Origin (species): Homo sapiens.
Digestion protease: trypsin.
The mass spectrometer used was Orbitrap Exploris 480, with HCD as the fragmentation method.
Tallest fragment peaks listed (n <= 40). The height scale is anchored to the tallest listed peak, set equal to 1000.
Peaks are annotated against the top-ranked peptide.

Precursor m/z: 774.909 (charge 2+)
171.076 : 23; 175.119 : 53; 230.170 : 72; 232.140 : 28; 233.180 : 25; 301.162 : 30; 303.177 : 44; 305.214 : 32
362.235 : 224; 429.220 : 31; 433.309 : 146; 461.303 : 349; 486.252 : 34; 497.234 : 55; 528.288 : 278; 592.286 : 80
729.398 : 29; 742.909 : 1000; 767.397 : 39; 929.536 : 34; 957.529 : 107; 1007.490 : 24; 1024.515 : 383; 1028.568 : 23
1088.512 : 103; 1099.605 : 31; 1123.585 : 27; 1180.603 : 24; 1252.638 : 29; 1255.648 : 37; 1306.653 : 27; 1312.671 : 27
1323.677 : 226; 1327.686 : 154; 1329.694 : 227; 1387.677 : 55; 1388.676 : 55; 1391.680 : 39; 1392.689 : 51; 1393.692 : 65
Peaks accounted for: 742.91 parent-CH4SO++ | 1024.52 y11-CH4SO | 461.30 b2 | 528.29 y6-CH4SO | 362.24 b1 | 433.31 a2 | 957.53 b7 | 1088.51 y11 | 592.29 y6 | 497.23 int. PGQVD | 175.12 y1 | 303.18 y3 | 929.54 a7 | 305.21 tag ion | 1099.61 b9 | 232.14 y2 | 1123.59 y12-CH4SO | 1028.57 b8
Candidate: [+304.2071]-GVPGQVDAAM[+15.9949]AGR
Match confidence: 0.99
Other candidates: none close
Elemental formula: C58[13C]7H110N18[15N]2O21S
Calculated mass: 1547.8051 Da
Backbone bonds with an ion: 8 of 12
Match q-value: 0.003
From protein: Vitronectin (VTN, P04004)
Location: 341-353
Protein's organism: Homo sapiens
Measured neutral mass: 1547.803 Da
Order not shown by the fragments: P3-D7